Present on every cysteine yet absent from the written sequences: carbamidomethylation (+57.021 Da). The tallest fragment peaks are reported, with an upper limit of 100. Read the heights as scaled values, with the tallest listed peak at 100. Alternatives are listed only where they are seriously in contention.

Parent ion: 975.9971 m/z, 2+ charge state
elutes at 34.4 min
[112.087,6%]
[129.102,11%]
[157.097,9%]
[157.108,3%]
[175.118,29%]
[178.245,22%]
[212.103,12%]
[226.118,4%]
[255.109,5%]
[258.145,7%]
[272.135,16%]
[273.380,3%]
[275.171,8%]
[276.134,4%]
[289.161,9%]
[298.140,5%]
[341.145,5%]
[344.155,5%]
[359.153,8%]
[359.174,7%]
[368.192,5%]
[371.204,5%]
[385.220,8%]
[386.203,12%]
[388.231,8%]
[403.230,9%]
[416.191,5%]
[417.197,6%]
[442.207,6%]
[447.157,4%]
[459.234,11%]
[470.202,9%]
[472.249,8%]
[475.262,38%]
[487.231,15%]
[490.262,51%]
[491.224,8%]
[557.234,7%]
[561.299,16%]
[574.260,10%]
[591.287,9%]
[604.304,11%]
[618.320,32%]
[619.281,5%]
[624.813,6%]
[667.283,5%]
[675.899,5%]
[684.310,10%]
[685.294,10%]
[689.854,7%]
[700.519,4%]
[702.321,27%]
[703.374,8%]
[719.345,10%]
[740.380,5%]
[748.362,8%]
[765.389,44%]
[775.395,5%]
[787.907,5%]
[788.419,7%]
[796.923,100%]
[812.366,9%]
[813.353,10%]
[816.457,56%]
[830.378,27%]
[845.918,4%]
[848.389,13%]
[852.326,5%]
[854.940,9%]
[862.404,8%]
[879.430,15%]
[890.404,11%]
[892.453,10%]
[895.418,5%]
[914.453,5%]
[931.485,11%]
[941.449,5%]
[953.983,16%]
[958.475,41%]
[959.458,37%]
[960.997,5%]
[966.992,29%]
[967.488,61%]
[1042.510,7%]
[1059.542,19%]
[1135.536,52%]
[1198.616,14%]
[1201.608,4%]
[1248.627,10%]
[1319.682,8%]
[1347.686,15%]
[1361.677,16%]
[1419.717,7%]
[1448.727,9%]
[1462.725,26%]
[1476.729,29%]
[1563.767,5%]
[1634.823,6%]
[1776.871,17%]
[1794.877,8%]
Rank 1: GVSDITYRQDLVESVNR
Confidence: very strong, 99%
Close rivals: none
Formula: C82H135N25O30 | Precursor neutral mass: 1949.980 Da
Fragment assignments:
112.087 immonium R-NH3
129.102 a2
157.097 b2
157.108 y1-H2O
175.118 y1
226.118 b3-H2O
272.135 y2-NH3
289.161 y2
341.145 b4-H2O
359.153 b4
371.204 y3-NH3
388.231 y3
417.197 internal SDIT
475.262 y4
604.304 y5
624.813 b11^2+
689.854 y11^2+
703.374 y6
740.380 y12^2+
796.923 y13^2+
816.457 y7
845.918 y14-NH3^2+
892.453 b8
914.453 y8-NH3
931.485 y8
966.992 prec-H2O^2+
967.488 prec-NH3^2+
1042.510 y9-NH3
1059.542 y9
1135.536 b10
1198.616 y10-NH3
1248.627 b11
1347.686 b12
1361.677 y11-NH3
1448.727 a13
1462.725 y12-NH3
1476.729 b13
1563.767 b14
1776.871 b16

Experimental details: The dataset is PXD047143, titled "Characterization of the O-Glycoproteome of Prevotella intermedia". Derived from Prevotella intermedia ATCC 25611 = DSM 20706. Experimental condition: strain: ATCC 25611. The proteins were cleaved with trypsin. Which instrument? Orbitrap Fusion Lumos.